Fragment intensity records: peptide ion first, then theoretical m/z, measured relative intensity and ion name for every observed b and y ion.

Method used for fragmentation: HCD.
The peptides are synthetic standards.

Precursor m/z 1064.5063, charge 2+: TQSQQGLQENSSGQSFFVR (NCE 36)
175.119 48 y1
230.114 100 b2
274.187 22 y2
317.146 14 b3
421.256 24 y3
655.356 33 y5
840.436 24 y7
927.468 41 y8
1014.500 41 y9
1128.543 87 y10
1257.586 52 y11
1385.644 77 y12
1498.729 24 y13
1555.750 57 y14
1683.808 14 y15

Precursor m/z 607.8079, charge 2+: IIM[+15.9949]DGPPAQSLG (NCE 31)
189.123 86 y2
227.175 49 b2
276.155 34 y3
374.211 51 b3
404.214 14 y4
489.238 17 b4
546.259 52 b5
572.304 14 y6
643.312 76 b6
669.357 40 y7
740.365 12 b7
811.402 100 b8
841.405 15 y9
939.460 41 b9
1026.492 44 b10

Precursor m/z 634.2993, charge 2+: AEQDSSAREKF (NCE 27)
201.087 56 b2
294.181 11 y2
329.146 22 b3
444.173 22 b4
534.259 100 y9^2+
551.760 44 b10^2+
598.781 22 y10^2+
650.362 22 y5
737.394 33 y6
824.426 56 y7
939.453 78 y8
974.417 22 b9
1067.512 44 y9

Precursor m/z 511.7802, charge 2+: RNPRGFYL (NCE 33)
132.102 47 y1
262.656 42 b4^2+
271.151 27 b2
291.167 9 b5^2+
295.165 62 y2
364.701 15 b6^2+
446.233 27 b7^2+
752.409 100 y6
866.452 60 y7